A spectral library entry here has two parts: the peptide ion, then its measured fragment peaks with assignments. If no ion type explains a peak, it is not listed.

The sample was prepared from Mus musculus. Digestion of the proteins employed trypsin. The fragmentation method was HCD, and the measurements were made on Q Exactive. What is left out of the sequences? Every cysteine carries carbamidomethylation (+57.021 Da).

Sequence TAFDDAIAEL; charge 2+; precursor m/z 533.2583
132.102|960 "y1"
145.097|514 "a2"
155.081|154 "b2-H2O"
173.092|758 "b2"
243.134|1000 "y2-H2O"
261.144|74 "y2"
300.155|151 "int. DAI"
302.098|215 "int. DDA"
314.172|77 "y3-H2O"
378.130|204 "int. FDD"
435.186|166 "b4"
449.167|281 "int. AFDD"
516.305|183 "y5"
550.216|79 "b5"
603.242|400 "b6-H2O"
621.249|336 "b6"
716.324|83 "b7-H2O"
734.341|100 "b7"
Match confidence: 99%